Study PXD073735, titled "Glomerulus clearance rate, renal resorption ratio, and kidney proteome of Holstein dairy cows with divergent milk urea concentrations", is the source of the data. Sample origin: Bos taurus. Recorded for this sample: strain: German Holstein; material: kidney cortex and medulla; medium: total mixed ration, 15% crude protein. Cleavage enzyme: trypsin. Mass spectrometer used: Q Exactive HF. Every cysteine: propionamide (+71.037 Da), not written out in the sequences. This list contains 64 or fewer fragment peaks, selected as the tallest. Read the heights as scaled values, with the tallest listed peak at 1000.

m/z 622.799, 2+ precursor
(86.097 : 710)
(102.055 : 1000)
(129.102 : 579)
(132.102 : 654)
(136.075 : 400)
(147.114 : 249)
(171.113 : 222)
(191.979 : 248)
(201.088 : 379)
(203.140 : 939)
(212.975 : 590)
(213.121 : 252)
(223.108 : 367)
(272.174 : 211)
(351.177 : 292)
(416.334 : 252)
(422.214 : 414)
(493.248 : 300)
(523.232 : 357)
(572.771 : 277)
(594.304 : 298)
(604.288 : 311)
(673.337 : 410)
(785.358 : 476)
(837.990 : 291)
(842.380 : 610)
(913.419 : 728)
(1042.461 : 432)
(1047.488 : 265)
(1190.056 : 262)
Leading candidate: VGGHAAEYGAEAL (0.99)
Modified residues: none
Chemical formula: C54H81N15O19
Calculated mass: 1243.5833 Da
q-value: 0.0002
Measured neutral mass: 1243.583 Da
Peptide ends: one end was not made by the enzyme
Assigned peaks: imm L/I (86.097), imm E (102.055), a2 (129.102), y1 (132.102), imm Y (136.075), internal AE (201.088), y2 (203.140), b4 (351.177), b5 (422.214), b6 (493.248), b7-H2O (604.288), b8 (785.358), b9 (842.380), b10 (913.419), b11 (1042.461)